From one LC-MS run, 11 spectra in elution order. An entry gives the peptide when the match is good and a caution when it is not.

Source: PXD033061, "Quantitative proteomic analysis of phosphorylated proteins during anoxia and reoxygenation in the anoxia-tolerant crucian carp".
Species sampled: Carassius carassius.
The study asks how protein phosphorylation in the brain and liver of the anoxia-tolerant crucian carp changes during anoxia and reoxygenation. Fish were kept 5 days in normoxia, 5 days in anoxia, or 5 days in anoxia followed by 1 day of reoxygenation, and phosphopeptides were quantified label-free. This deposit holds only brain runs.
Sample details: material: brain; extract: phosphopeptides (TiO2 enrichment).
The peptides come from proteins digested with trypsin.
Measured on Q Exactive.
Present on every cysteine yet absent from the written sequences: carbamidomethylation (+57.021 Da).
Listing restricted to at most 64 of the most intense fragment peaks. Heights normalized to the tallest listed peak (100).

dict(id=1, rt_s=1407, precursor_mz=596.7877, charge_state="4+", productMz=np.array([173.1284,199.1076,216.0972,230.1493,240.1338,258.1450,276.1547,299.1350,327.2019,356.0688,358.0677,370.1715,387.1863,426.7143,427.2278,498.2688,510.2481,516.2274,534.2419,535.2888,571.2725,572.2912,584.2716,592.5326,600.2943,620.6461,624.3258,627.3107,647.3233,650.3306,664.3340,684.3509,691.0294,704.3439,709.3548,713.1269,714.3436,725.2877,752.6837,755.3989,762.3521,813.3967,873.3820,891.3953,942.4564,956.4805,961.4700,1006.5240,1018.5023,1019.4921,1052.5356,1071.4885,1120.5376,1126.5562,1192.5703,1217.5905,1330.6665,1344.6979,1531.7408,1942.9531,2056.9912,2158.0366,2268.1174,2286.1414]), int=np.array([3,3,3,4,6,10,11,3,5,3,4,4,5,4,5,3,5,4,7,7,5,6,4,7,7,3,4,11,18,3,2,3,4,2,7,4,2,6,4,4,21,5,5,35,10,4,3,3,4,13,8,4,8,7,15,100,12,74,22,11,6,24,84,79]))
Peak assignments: -
Match: not identified

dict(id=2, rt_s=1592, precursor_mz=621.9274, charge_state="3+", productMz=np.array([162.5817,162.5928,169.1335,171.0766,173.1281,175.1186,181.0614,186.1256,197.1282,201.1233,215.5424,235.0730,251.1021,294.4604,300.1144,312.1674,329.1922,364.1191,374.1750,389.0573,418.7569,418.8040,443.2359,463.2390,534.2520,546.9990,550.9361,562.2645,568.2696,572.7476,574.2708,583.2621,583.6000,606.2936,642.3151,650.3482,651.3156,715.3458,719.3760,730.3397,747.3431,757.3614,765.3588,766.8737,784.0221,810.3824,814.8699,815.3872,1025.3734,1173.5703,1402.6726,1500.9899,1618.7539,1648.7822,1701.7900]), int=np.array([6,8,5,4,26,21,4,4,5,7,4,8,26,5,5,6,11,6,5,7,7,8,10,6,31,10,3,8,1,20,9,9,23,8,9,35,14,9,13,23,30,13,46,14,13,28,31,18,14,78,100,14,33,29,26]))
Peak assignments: y1 at 175.1186, y3 at 329.1922, y4 at 443.2359, y5 at 606.2936, y6 at 719.3760, b2 at 235.0730, b3 at 364.1191, y3-NH3 at 312.1674, y11-H3PO4 at 1173.5703, y12-H3PO4++ at 651.3156, y13-H3PO4 at 1402.6726, y15-H3PO4 at 1618.7539, b2-CH4SO at 171.0766
Match: M[+15.9949]SETQGS[+79.9663]RGDIYNPGR, near certain, 98%

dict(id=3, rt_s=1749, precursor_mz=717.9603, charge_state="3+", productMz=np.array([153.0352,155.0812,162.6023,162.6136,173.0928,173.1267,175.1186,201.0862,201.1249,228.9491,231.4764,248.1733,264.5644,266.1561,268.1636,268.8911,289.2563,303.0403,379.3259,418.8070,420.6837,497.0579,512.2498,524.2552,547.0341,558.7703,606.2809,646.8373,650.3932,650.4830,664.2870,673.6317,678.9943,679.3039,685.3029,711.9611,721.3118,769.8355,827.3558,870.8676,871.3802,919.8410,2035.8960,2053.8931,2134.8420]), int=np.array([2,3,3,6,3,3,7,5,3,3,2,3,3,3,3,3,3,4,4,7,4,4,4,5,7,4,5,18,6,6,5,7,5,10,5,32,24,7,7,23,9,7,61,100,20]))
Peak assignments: -
Match: none found

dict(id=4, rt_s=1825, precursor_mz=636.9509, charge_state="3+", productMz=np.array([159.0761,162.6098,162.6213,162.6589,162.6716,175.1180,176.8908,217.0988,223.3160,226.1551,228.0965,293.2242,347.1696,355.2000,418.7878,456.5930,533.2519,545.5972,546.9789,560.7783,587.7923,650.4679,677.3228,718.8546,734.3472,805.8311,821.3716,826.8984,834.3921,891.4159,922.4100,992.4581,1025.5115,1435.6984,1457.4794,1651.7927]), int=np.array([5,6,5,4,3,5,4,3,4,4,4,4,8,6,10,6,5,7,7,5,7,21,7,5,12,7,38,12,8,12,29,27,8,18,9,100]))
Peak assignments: -
Match: none found

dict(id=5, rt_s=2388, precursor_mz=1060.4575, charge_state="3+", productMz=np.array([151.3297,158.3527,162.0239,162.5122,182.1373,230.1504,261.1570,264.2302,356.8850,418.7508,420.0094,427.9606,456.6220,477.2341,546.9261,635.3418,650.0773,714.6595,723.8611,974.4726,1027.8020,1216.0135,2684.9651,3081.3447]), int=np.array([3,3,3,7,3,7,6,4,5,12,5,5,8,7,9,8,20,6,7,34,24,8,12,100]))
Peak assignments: y3 at 261.1570, y5 at 477.2341, y10 at 974.4726, y14++ at 723.8611, b2 at 230.1504, b5 at 635.3418, prec-H3PO4+++ at 1027.8020
Match: TKEYISNDAAQS[+79.9663]DDDEKSQPALTDTDGGK, long shot, 25%; or TKEYIS[+79.9663]NDAAQSDDDEKSQPALTDTDGGK, long shot, 25%; or TKEYISNDAAQSDDDEKS[+79.9663]QPALTDTDGGK, long shot, 10%
Localization is not certain.

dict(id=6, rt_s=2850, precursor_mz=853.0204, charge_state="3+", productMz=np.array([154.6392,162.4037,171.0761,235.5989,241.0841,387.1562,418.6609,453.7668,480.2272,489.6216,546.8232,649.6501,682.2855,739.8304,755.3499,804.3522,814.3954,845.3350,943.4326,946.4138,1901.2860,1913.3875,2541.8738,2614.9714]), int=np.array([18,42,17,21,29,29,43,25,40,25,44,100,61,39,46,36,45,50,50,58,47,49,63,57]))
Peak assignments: y3 at 480.2272, y5 at 682.2855, y6 at 845.3350, y7 at 946.4138, b7 at 814.3954, b8 at 943.4326
Match: KVAEQEEEQSQGS[+79.9663]TTYSDWM[+15.9949]K, toss-up, 40%; or KVAEQEEEQS[+79.9663]QGSTTYSDWM[+15.9949]K, long shot, 30%; or KVAEQEEEQSQGST[+79.9663]TYSDWM[+15.9949]K, long shot, 10%
Localization is not certain.

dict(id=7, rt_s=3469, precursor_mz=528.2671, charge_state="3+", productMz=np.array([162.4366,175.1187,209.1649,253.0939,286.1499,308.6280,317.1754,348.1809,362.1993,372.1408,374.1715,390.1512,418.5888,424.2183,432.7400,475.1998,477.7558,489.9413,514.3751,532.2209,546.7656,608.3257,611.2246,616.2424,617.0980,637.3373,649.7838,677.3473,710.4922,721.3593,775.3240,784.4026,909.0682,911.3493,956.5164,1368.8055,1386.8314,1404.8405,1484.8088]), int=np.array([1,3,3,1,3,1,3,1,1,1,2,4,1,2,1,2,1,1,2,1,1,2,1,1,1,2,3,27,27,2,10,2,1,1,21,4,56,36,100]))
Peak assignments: y1 at 175.1187, y4 at 514.3751, y6 at 710.4922, b2 at 286.1499, b5-H3PO4 at 608.3257, b6-H3PO4 at 775.3240
Match: REPS[+79.9663]RS[+79.9663]PVLILR, very likely, 90%

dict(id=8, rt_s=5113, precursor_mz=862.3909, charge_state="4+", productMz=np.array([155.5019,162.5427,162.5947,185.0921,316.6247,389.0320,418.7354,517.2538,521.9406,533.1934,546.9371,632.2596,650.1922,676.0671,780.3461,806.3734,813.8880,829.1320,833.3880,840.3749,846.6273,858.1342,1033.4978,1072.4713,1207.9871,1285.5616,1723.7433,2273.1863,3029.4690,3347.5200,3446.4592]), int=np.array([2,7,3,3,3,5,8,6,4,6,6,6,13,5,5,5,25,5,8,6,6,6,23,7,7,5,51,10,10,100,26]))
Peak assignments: -
Match: not identified

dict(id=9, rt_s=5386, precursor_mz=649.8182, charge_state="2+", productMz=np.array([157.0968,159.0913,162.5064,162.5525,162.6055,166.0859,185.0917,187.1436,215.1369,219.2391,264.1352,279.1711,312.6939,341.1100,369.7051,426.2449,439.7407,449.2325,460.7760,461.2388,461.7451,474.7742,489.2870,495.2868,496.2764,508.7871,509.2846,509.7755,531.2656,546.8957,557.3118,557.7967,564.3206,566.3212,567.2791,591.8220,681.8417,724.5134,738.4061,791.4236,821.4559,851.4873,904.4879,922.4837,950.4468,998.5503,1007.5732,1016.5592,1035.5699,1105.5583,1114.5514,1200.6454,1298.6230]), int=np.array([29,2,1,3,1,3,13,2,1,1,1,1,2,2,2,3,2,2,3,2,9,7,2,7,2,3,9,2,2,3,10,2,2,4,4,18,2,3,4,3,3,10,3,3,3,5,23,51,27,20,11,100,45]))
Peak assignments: y1 at 166.0859, y2 at 279.1711, y8 at 1114.5514, b2 at 185.0917, b9++ at 567.2791, y4-H3PO4 at 449.2325, y6-H3PO4 at 791.4236, y8-H3PO4 at 1016.5592, y8-H3PO4++ at 508.7871, y9-H3PO4++ at 557.3118, b3-H2O at 264.1352, b8-H3PO4 at 922.4837, b8-H3PO4++ at 461.7451, b9-H3PO4 at 1035.5699, a2 at 157.0968, prec at 1298.6230, Imm-W at 159.0913
Match: SPPKRWS[+79.9663]TIF, likely, 75%; or SPPKRWST[+79.9663]IF, long shot, 25%
Localization is not certain.

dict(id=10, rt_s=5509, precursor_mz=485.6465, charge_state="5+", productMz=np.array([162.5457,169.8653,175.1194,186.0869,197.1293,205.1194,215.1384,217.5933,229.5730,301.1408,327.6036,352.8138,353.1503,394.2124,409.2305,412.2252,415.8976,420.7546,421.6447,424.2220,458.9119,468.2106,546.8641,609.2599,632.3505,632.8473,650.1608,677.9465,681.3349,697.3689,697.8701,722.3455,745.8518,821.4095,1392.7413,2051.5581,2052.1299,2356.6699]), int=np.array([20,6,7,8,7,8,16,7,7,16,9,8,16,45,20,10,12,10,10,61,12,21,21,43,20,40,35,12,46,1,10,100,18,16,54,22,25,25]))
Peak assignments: y1 at 175.1194, y3 at 409.2305, y3++ at 205.1194, y12++ at 681.3349, y13++ at 745.8518, b6 at 609.2599, b7 at 722.3455, b8 at 821.4095, y12-H3PO4++ at 632.3505, y13-H3PO4 at 1392.7413, int(TL-H2O) at 197.1293, int(TL) at 215.1384
Match: VDHGAEIVIETLRLSGGTS[+79.9663]PHR, likely, 70%; or VDHGAEIVIETLRLS[+79.9663]GGTSPHR, long shot, 10%; or VDHGAEIVIETLRLSGGT[+79.9663]SPHR, long shot, 10%
Localization is not certain.

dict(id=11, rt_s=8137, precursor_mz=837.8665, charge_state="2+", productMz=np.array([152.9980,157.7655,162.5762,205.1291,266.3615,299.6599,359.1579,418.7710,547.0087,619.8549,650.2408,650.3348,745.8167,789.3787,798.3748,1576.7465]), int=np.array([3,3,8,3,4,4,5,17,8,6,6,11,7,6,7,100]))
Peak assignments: y6 at 798.3748, b6 at 650.2408
Match: YAGQDDLNES[+79.9663]ELLK, toss-up, 60%